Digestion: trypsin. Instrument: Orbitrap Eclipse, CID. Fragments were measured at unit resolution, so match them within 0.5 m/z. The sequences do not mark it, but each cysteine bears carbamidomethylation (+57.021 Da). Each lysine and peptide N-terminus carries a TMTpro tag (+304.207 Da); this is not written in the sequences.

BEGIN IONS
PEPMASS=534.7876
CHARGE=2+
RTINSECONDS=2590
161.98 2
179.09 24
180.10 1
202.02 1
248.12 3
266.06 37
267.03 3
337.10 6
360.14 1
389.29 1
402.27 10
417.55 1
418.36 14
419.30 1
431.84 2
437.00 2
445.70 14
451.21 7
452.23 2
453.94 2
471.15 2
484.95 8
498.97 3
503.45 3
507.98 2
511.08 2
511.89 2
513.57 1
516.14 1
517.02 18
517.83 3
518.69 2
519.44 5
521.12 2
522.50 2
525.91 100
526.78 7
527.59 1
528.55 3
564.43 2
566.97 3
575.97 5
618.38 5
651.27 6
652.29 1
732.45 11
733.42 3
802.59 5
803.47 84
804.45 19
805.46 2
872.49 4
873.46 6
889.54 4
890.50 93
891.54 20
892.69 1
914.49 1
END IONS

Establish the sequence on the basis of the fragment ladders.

The uncharged mass of the precursor at m/z 534.7876 (2+) is 1067.561 Da.

Reading from the C-terminal end, the y series starts at water plus a proton (19.018):
y1 179.09: +160.07 = C(+57.02)
y2 266.06: +86.97 = S
y3 337.10: +71.04 = A
y4 451.21: +114.11 = N
y6 651.27: +200.06 = a gap (could be A + E, or L/I + S, or T + V, in either order)
Gap from the last y ion to MH+: 417.30 = L/I with the terminal +304.21

We read the b series from the N-terminus, starting from a proton (1.007):
b1 418.36: +417.35 = L/I with the terminal +304.21
b3 618.38: +200.02 = a gap (could be A + E, or L/I + S, or T + V, in either order)
b4 732.45: +114.07 = N
b5 803.47: +71.02 = A
b6 890.50: +87.03 = S
MH+ minus water minus the last b ion: 160.06 = C(+57.02)

What the steps support is L[gap 200.02]NASC; they leave the rest open. Each L may be isoleucine.

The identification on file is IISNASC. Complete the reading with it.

IS accounts for the 200.02 gap (calc. 200.116).
The whole peptide comes to 1067.561 Da, against 1067.561 measured.

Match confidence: 0.98
Ion assignments: 525.91 prec-18^2+; 890.50 b6; 803.47 b5; 266.06 y2; 179.09 y1; 891.54 b6 M+1; 804.45 b5 M+1; 418.36 b1; 732.45 b4; 451.21 y4; 651.27 y6; 337.10 y3; 873.46 b6-17; 618.38 b3; 872.49 b6-18; 733.42 b4 M+1; 248.12 y2-18; 503.45 a2; 452.23 y4 M+1; 161.98 y1-17; 419.30 b1 M+1; 652.29 y6 M+1